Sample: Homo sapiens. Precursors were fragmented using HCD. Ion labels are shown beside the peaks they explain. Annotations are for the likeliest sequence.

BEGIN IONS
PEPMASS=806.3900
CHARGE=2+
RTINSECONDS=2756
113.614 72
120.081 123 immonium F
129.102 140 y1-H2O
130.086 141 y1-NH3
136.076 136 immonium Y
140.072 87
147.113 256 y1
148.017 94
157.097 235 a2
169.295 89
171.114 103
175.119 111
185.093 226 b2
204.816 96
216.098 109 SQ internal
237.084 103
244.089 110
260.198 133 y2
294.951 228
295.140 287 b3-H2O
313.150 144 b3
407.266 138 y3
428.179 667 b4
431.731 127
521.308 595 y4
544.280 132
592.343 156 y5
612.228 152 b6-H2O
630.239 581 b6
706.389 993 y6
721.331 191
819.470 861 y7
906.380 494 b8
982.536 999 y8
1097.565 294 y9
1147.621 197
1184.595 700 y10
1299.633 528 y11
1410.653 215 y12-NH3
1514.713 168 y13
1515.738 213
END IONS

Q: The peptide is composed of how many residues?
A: Number of residues: 14.

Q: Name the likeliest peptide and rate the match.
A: PSQDSDYINANFIK [0.99]

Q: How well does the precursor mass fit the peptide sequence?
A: The computed m/z is 806.3861; the error is therefore +4.8 ppm.

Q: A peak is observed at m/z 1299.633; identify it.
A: The ion y11 gives the peak at m/z 1299.633; it corresponds to the last 11 residues (DSDYINANFIK), charge 1+.

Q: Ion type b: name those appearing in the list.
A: b2, b3, b4, b6 and b8.